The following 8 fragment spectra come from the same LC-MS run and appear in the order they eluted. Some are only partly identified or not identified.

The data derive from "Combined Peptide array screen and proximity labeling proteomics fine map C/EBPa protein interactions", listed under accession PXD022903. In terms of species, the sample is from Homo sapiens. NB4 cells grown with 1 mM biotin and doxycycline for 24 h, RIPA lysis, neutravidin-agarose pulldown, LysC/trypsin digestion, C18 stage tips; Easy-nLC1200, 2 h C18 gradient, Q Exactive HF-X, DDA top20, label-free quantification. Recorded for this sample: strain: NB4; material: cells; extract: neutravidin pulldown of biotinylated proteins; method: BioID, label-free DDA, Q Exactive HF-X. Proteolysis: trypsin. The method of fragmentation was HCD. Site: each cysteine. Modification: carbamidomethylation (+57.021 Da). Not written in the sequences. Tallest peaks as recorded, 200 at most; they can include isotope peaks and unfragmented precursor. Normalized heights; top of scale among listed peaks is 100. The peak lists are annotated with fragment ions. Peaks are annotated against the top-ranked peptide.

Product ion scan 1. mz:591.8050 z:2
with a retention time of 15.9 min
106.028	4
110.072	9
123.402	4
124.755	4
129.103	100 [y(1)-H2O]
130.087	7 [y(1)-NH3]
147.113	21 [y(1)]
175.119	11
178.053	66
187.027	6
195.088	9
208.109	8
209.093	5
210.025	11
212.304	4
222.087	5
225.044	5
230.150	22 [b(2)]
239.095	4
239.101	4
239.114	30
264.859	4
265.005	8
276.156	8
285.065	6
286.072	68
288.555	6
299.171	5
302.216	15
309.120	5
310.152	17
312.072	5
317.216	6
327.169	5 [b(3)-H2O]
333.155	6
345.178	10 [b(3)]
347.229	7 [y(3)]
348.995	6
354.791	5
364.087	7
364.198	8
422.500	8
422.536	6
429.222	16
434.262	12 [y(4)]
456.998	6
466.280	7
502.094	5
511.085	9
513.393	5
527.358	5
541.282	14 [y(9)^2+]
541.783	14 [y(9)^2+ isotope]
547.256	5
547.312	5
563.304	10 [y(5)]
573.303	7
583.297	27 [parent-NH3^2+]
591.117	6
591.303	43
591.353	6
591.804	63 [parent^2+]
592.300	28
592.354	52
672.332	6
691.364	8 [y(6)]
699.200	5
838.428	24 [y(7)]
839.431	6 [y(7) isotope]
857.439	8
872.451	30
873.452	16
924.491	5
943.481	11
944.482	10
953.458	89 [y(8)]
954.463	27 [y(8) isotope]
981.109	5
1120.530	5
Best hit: TKDFQESSIK
Reliability: very strong
Calculated monoisotopic mass: 1181.5928 Da | Share of listed intensity explained: 40% | Backbone bonds with an ion: 8 of 9 | Taxon: Homo sapiens | Precursor neutral mass: 1181.595 Da

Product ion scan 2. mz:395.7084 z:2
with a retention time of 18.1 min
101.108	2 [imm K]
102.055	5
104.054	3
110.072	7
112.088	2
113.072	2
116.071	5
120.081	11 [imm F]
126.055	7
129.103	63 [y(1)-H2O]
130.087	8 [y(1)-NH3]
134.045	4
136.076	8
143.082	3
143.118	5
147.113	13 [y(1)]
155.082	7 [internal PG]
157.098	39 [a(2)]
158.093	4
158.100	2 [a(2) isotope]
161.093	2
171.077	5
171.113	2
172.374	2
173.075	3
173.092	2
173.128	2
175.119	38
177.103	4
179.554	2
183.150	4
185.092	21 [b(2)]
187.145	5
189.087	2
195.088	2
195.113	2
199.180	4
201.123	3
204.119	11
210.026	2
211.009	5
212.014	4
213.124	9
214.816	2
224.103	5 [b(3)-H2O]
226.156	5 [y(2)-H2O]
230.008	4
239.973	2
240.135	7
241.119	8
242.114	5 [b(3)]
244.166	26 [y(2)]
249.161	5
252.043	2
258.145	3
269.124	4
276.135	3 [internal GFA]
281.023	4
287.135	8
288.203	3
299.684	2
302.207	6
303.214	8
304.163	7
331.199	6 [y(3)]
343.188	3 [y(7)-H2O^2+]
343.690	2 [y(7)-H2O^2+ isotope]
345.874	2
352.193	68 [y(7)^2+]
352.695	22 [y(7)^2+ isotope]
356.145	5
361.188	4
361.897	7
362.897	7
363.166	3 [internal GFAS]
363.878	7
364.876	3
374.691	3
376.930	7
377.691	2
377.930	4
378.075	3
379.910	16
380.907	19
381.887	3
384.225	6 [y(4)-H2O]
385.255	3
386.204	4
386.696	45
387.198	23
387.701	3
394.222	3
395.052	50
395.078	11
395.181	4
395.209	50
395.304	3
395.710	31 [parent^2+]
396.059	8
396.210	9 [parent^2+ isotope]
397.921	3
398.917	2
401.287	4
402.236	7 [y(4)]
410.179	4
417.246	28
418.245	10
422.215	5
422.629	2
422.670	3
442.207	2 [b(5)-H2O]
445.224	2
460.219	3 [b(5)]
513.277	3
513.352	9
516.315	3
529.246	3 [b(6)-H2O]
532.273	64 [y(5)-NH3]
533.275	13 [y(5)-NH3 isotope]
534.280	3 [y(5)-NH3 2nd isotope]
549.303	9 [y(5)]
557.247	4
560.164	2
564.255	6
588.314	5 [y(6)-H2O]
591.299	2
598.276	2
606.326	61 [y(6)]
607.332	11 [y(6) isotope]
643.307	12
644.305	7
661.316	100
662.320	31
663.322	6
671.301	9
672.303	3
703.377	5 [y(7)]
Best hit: SPGFASPK
Reliability: very strong
Calculated monoisotopic mass: 789.4021 Da | Share of listed intensity explained: 40% | Backbone bonds with an ion: 7 of 7 | Taxon: Homo sapiens | Precursor neutral mass: 789.402 Da

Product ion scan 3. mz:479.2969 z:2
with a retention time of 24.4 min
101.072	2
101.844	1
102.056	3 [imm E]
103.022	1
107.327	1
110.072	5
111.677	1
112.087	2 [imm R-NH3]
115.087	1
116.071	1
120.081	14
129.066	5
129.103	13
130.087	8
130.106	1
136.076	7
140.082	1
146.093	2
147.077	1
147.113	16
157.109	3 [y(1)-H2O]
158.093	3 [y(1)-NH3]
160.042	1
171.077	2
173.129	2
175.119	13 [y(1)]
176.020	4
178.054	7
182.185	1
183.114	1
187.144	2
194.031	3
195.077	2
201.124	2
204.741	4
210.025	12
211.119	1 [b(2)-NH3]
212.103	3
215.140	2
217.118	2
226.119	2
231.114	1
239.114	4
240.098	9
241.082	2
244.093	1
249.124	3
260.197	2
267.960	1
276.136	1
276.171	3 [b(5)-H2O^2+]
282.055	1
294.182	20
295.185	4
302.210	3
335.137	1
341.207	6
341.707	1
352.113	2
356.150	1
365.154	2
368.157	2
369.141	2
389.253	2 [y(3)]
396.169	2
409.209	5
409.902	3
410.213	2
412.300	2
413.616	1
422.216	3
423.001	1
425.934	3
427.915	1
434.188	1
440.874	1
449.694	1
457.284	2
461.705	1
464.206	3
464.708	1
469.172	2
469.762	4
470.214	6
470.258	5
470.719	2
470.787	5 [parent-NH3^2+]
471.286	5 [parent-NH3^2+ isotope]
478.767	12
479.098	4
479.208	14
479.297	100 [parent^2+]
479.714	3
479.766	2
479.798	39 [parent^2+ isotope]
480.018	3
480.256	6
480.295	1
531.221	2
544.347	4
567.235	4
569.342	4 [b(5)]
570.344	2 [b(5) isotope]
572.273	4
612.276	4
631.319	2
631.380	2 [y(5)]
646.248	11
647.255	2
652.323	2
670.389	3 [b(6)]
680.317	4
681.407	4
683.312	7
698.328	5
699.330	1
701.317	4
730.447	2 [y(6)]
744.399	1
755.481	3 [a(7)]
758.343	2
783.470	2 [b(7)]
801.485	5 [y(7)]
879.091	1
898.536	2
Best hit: RAVLETIR
Reliability: strong
Calculated monoisotopic mass: 956.5767 Da | Share of listed intensity explained: 35% | Backbone bonds with an ion: 6 of 7 | Taxon: Homo sapiens | Precursor neutral mass: 956.579 Da

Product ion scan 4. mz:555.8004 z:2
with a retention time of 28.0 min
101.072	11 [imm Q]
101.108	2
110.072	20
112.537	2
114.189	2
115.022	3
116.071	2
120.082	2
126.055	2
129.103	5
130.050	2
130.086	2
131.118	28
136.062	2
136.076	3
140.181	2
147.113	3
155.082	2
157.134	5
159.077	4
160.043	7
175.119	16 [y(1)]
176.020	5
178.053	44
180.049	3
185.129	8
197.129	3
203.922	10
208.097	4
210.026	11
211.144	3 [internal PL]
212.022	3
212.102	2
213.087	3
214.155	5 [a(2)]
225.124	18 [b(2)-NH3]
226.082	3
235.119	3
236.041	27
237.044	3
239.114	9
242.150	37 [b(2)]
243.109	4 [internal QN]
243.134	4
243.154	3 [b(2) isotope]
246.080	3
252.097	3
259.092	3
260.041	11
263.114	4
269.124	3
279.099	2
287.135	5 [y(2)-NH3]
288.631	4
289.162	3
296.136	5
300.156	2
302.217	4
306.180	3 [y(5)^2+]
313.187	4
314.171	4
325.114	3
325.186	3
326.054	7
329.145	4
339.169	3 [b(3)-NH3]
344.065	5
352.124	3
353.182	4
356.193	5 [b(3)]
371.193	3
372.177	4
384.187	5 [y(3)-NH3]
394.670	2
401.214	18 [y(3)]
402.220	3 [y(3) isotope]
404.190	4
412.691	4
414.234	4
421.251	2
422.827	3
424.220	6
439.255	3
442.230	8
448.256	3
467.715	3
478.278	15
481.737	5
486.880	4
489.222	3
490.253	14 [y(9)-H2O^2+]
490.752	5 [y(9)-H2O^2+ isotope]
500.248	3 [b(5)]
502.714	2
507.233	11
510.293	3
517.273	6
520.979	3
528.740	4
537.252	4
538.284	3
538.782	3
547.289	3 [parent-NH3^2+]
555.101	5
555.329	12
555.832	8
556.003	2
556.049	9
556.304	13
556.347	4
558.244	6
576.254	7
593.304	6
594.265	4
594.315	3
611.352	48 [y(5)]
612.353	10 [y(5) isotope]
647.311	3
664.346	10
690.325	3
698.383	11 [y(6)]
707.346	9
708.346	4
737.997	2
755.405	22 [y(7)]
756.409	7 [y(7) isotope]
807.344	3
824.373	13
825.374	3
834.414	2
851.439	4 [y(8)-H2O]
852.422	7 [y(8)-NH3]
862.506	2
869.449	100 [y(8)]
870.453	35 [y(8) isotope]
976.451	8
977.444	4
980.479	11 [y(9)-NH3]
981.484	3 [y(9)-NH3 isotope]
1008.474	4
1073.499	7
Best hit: LQNGSPLPER
Reliability: very strong
Calculated monoisotopic mass: 1109.5829 Da | Share of listed intensity explained: 41% | Backbone bonds with an ion: 6 of 9 | Taxon: Homo sapiens | Precursor neutral mass: 1109.586 Da

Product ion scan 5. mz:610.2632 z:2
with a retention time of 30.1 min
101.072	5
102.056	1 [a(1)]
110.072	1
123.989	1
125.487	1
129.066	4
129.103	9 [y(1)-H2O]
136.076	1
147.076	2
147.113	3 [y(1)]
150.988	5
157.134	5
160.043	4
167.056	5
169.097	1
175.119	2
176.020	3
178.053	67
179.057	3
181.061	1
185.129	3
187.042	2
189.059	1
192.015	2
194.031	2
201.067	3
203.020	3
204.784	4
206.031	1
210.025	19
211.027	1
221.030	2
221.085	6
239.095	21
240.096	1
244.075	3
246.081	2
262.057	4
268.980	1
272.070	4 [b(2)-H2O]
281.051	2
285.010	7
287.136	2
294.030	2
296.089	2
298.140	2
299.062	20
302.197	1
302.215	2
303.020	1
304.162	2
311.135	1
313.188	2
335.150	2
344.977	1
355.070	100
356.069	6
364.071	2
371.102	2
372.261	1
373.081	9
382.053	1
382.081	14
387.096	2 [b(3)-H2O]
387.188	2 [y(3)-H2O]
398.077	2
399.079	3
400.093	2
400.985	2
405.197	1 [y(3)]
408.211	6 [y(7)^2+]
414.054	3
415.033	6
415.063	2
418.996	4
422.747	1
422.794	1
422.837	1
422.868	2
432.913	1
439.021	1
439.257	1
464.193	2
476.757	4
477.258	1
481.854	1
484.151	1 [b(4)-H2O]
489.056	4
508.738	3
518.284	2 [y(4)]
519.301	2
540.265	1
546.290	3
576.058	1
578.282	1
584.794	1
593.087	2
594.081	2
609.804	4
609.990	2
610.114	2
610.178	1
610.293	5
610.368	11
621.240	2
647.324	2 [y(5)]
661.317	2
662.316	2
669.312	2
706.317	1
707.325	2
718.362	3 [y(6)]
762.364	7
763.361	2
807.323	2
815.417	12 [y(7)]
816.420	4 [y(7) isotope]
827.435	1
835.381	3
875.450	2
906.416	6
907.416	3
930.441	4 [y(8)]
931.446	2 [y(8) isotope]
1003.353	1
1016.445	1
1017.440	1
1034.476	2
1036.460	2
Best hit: ECDPAELEEK
Reliability: strong
Calculated monoisotopic mass: 1218.5074 Da | Share of listed intensity explained: 11% | Backbone bonds with an ion: 7 of 9 | Taxon: Homo sapiens | Precursor neutral mass: 1218.512 Da
Probably mixed in: LKNKHEAMITDLEER, 3+, precursor 609.65. Ions: y(1) 175.119, y(2) 304.162, y(4) 546.290, y(5) 661.317, y(6) 762.364, y(7) 875.450

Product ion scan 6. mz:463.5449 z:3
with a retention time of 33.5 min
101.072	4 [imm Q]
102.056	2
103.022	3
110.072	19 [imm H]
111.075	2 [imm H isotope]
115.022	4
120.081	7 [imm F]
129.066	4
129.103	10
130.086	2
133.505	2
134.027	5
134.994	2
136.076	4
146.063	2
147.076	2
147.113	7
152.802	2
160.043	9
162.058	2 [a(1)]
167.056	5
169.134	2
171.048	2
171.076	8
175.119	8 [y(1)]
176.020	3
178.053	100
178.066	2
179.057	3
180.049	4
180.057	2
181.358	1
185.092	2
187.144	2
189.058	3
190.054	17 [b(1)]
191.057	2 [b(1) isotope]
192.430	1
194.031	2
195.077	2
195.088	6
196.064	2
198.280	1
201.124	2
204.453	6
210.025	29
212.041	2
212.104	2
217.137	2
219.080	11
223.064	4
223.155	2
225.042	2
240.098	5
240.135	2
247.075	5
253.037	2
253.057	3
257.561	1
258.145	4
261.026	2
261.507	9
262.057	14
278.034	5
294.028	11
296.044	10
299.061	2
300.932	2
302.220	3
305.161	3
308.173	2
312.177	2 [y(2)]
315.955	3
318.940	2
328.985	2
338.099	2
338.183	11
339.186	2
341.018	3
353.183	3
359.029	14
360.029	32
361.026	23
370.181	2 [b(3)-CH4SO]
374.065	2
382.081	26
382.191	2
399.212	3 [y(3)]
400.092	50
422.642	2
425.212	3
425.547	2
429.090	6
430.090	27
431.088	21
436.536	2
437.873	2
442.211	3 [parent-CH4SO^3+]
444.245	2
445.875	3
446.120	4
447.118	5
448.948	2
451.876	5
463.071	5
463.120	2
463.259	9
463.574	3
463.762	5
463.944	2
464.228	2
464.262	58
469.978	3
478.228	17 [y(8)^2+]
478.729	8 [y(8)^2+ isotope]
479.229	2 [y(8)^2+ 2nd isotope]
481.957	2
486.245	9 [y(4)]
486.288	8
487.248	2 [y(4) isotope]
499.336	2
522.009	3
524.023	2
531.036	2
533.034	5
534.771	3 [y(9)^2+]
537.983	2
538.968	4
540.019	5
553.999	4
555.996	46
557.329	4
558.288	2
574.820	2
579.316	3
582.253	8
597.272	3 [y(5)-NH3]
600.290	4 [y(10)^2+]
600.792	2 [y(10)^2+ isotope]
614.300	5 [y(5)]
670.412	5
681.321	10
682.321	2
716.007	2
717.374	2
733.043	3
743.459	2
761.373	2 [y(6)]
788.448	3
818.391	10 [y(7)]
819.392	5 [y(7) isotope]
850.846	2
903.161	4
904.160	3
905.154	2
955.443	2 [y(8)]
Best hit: (ac)-M(ox)MIHGFQSSHR
Reliability: strong
Calculated monoisotopic mass: 1387.6125 Da | Share of listed intensity explained: 15% | Backbone bonds with an ion: 10 of 10 | Taxon: Homo sapiens | Precursor neutral mass: 1387.613 Da

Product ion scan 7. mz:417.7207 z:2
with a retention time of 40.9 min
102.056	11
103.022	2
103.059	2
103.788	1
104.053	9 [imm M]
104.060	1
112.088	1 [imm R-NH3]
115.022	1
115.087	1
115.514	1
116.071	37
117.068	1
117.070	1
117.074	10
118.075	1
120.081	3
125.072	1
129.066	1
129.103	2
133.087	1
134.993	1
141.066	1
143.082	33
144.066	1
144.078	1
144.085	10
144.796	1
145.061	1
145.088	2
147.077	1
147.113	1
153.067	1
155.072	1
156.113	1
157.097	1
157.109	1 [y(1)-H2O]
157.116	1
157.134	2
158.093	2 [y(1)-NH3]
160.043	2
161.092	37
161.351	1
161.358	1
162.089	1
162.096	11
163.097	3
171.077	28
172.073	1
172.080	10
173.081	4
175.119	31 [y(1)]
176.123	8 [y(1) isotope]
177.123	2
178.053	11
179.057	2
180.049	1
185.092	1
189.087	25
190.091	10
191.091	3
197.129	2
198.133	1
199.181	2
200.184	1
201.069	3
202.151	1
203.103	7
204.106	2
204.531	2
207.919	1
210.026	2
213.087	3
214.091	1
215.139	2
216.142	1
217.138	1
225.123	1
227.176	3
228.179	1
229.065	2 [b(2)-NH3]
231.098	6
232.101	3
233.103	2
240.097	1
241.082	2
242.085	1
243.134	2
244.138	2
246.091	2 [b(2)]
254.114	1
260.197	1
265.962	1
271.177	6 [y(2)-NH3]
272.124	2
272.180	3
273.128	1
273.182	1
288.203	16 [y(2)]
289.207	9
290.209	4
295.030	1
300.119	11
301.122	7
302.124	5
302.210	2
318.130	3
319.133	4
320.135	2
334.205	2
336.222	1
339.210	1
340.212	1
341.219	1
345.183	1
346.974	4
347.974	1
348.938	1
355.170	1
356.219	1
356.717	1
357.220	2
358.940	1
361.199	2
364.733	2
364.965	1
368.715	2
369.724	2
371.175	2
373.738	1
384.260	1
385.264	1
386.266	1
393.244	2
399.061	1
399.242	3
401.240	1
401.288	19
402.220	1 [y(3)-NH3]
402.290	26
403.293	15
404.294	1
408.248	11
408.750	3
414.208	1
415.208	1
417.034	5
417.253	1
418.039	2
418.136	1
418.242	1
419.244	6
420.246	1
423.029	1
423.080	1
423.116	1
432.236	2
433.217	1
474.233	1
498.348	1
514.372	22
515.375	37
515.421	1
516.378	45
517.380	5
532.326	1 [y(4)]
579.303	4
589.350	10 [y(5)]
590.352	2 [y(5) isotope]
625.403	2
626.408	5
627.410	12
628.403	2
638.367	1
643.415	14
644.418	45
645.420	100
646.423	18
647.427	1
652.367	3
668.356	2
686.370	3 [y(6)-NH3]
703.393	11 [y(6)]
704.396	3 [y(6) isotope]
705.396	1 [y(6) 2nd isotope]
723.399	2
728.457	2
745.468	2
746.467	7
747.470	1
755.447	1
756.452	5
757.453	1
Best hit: MNGIMLR
Reliability: moderate
Other candidates: MNGMILR [very weak]
The order of two neighbouring residues is in doubt.
Precursor neutral mass: 833.427 Da

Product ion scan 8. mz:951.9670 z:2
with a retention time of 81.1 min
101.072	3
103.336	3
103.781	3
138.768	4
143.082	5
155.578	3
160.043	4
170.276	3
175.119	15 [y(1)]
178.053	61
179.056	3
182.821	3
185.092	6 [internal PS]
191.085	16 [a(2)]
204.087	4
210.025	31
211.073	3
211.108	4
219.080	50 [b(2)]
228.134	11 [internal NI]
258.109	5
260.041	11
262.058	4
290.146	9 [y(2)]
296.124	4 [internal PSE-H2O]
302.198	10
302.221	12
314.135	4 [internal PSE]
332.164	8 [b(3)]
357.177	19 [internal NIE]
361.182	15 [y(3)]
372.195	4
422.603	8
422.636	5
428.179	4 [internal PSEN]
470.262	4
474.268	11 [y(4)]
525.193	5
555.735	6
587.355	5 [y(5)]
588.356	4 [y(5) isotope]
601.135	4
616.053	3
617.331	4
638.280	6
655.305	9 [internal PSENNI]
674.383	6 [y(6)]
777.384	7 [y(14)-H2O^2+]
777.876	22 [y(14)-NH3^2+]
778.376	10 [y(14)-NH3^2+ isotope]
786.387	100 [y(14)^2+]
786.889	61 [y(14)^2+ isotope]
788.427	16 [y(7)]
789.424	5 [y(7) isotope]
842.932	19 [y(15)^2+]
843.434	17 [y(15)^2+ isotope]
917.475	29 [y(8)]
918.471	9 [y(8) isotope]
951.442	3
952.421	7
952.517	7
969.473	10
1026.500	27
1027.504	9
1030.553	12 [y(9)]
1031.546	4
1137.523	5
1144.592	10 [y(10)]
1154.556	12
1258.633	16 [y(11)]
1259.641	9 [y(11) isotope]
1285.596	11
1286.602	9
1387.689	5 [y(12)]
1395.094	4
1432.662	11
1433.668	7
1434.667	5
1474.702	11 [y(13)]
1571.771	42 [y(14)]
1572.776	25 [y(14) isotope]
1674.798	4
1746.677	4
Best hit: SMLPSENNIENSLLADR
Reliability: very strong
Calculated monoisotopic mass: 1901.9153 Da | Share of listed intensity explained: 63% | Backbone bonds with an ion: 15 of 16 | Taxon: Homo sapiens | Precursor neutral mass: 1901.919 Da